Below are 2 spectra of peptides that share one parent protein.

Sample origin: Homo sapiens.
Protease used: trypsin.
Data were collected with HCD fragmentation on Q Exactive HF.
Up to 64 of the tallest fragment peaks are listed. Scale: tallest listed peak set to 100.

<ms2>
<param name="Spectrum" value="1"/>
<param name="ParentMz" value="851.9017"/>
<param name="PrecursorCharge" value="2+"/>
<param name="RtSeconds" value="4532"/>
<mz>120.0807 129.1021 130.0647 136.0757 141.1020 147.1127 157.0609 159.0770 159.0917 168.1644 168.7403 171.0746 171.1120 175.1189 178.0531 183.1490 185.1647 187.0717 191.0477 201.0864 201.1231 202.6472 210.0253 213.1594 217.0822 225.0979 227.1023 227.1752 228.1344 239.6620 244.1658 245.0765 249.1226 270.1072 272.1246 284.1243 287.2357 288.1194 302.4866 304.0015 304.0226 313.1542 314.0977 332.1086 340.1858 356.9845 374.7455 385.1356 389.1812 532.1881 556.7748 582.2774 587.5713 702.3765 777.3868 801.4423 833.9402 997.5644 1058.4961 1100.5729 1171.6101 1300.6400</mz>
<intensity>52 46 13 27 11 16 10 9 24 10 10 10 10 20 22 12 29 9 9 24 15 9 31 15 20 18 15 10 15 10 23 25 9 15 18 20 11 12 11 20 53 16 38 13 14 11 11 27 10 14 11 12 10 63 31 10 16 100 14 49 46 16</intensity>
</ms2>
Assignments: y1 +R = 175.1189, y5 = 702.3765, y6 +V = 801.4423, y8 +PV = 997.5644, y9 +C = 1100.5729, y10 +A = 1171.6101, b2 +DE = 245.0765, b3 +S = 332.1086, b5 +AE = 532.1881, b3-H2O = 314.0977, b4-H2O = 385.1356, a2 = 217.0822, int(ESA-H2O) = 270.1072, int(AEA) = 272.1246, int(ESA) = 288.1194, imm. W = 159.0917
Peptide: DESAEACPVVPLWMR
Probability: 0.99

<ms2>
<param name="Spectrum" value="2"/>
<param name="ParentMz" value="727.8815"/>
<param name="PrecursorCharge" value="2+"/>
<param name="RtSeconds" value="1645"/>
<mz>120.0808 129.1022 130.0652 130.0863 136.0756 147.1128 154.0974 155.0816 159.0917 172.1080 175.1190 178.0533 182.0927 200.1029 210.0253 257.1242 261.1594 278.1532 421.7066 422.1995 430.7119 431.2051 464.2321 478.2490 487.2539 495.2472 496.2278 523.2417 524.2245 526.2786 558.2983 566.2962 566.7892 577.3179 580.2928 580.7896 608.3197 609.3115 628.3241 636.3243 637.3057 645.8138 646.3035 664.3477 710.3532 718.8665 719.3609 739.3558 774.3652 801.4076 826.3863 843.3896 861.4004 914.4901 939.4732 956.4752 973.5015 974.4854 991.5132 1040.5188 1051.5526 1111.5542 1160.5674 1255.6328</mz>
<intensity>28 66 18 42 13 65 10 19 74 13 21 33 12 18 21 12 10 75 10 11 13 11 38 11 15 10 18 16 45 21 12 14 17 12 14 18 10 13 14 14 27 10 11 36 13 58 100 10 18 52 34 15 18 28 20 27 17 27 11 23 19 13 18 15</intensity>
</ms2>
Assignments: y1 +K = 147.1128, y2 +M = 278.1532, y3 +W = 464.2321, y4 +L = 577.3179, y5 +S = 664.3477, y6 +H = 801.4076, y7 +I = 914.4901, y8 +H = 1051.5526, y8++ = 526.2786, y10 +GF = 1255.6328, y10++ = 628.3241, b2 +QA = 200.1029, b3 +G = 257.1242, b9 = 991.5132, y1-H2O = 129.1022, y1-NH3 = 130.0863, b2-H2O = 182.0927, b5-H2O = 523.2417, b5-NH3 = 524.2245, b6-H2O = 636.3243, b6-NH3 = 637.3057, b7-NH3 = 774.3652, b8-NH3 = 861.4004, b8-H2O++ = 430.7119, b8-NH3++ = 431.2051, b9-H2O = 973.5015, b9-NH3 = 974.4854, b9-H2O++ = 487.2539, b10-NH3 = 1160.5674, b10-H2O++ = 580.2928, b10-NH3++ = 580.7896, b11-H2O++ = 645.8138, b11-NH3++ = 646.3035, a2 = 172.1080, p-H2O++ = 718.8665, p-NH3++ = 719.3609, imm. F = 120.0808, imm. W = 159.0917
Peptide: QAGFHIHSLWMK
Probability: 0.90

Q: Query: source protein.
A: NACHT, LRR and PYD domains-containing protein 5 (NLRP5, P59047).

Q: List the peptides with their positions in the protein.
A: QAGFHIHSLWMK (623-634), DESAEACPVVPLWMR (747-761).

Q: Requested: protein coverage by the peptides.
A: 2%, that is 27 of 1200 residues.